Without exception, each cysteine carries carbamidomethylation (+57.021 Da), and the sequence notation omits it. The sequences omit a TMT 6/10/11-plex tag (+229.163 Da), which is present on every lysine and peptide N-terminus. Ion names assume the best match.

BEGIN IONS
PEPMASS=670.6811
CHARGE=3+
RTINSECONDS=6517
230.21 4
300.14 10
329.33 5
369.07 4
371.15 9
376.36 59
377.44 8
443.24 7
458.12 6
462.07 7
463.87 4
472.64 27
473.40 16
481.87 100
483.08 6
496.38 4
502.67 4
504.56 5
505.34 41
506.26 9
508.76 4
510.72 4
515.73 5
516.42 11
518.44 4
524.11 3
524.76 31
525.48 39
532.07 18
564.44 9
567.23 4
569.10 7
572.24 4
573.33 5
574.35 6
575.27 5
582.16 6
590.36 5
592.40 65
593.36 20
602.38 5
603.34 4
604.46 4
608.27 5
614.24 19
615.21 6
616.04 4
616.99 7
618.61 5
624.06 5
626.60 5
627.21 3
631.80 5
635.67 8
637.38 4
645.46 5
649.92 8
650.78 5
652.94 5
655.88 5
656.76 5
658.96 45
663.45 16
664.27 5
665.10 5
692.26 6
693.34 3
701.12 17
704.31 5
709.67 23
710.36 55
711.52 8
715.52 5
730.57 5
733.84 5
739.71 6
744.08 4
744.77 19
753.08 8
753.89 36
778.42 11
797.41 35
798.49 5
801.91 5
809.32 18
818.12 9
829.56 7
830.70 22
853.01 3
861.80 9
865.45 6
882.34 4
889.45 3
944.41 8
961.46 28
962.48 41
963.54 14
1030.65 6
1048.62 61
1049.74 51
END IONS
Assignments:
b1	329.33
y1	376.36
y1 isotope	377.44
y7 2+	481.87
y2	505.34
y2 isotope	506.26
b7 2+	524.76
y8 2+	525.48
b8-H2O 2+	564.44
y3	592.40
y3 isotope	593.36
b3	614.24
b3 isotope	615.21
y4	663.45
y4 isotope	664.27
b11-H2O 2+	701.12
b4	715.52
y5	778.42
b13 2+	818.12
b5	830.70
y6	865.45
b6	961.46
y7	962.48
y7 isotope	963.54
b7	1048.62
b7 isotope	1049.74
Best match: VWVTDMSPSDASEK, confident
Modifications: only the fixed ones
Molecular formula: C82[13C]8H142N18[15N]2O29S
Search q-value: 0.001
Organism: Paratrimastix pyriformis

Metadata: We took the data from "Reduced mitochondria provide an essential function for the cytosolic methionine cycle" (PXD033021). Sample origin: Paratrimastix pyriformis. Recorded for this sample: material: cells; tmt channels: differential centrifugation subcellular fractions (LOPIT). The enzyme used for digestion was trypsin. Mass spectrometer: Orbitrap Fusion. Fragmentation method: CID. Low-resolution MS/MS; allow 0.5 m/z on fragment masses.